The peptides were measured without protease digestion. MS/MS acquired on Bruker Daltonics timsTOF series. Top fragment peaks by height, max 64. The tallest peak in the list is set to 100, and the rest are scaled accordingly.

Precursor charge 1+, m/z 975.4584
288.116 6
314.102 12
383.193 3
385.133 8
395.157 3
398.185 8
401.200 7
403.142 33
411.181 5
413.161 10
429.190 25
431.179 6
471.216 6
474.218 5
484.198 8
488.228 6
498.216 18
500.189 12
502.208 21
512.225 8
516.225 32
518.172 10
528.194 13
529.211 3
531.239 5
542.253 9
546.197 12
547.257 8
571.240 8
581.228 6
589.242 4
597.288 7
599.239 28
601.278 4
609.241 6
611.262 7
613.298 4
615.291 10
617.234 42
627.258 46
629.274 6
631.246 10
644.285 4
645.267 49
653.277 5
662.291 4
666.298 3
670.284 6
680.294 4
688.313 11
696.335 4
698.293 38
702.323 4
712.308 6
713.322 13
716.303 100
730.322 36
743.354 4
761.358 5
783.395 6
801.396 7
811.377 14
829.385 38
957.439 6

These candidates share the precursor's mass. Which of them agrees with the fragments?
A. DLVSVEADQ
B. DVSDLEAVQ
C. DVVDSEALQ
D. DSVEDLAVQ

Result: C, DVVDSEALQ. In terms of matched b and y ions, the counts are 1 for A, 3 for B, 7 for C and 4 for D.

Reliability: 99%
What each peak is:
* 288.116 = SEA internal
* 401.200 = a4
* 403.142 = DSEA internal
* 411.181 = b4-H2O
* 429.190 = b4
* 431.179 = VDSE internal
* 488.228 = a5
* 498.216 = b5-H2O
* 516.225 = b5
* 627.258 = b6-H2O
* 644.285 = y6-H2O
* 645.267 = b6
* 662.291 = y6
* 688.313 = a7
* 698.293 = b7-H2O
* 716.303 = b7
* 743.354 = y7-H2O
* 761.358 = y7
* 801.396 = a8
* 811.377 = b8-H2O
* 829.385 = b8
* 957.439 = p-H2O